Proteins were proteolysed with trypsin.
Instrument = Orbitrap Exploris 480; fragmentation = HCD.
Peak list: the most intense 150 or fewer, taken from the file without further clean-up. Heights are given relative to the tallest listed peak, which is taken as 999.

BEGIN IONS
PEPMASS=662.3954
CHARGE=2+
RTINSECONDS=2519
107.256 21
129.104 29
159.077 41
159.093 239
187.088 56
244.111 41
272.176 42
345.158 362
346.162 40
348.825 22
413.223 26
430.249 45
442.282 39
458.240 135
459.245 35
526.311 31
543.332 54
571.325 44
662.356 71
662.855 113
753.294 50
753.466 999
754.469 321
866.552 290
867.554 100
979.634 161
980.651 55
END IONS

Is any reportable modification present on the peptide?
None to report.

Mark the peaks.
mz,ion
753.466,y7
345.158,b3
754.469,y7 13C
866.552,y8
159.093,immonium W
979.634,y9
458.240,b4
867.554,y8 13C
543.332,a5
430.249,a4
571.325,b5
272.176,y2
244.111,int. GW
159.077,b2
346.162,b3 13C
442.282,y4
459.245,b4 13C

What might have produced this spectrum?
TGWLLPTLGLPR
Reliability: confident

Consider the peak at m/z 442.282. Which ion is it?
m/z 442.282 is identified as y4, representing the last 4 residues (GLPR), charge 1+.

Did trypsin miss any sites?
None were missed.